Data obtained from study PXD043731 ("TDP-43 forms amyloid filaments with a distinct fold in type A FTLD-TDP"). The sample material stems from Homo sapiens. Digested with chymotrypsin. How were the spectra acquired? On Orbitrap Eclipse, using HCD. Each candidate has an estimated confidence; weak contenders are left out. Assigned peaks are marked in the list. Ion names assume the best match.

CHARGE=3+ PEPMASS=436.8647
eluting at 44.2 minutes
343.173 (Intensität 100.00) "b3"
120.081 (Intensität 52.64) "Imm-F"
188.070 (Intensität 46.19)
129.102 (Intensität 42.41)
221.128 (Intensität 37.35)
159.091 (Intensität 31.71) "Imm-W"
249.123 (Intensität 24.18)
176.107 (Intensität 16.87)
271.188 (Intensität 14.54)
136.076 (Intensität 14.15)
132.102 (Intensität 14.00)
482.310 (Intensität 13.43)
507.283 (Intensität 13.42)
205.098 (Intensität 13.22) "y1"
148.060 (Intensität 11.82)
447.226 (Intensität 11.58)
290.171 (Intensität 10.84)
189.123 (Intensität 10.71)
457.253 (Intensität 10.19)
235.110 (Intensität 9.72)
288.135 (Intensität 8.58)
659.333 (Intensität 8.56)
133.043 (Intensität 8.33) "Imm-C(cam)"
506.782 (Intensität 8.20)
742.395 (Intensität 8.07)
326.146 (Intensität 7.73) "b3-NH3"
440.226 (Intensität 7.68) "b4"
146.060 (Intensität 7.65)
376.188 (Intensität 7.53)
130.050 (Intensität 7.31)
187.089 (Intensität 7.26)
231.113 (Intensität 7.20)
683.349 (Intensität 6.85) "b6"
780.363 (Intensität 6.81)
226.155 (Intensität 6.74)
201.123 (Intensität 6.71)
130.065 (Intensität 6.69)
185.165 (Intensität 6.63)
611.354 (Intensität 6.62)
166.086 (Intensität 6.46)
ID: RADPKDFNC[Carbamidomethyl]W (prob. 90%)
Formula: C57H81N17O17S
Bonds covered: 4 of 9
Source protein: Superkiller complex protein 3 (SKIC3, Q6PGP7)
Protein's organism: Homo sapiens
Measured neutral mass: 1307.572 Da
Order taken from the database: R1-D3, K5-D6, F7-C9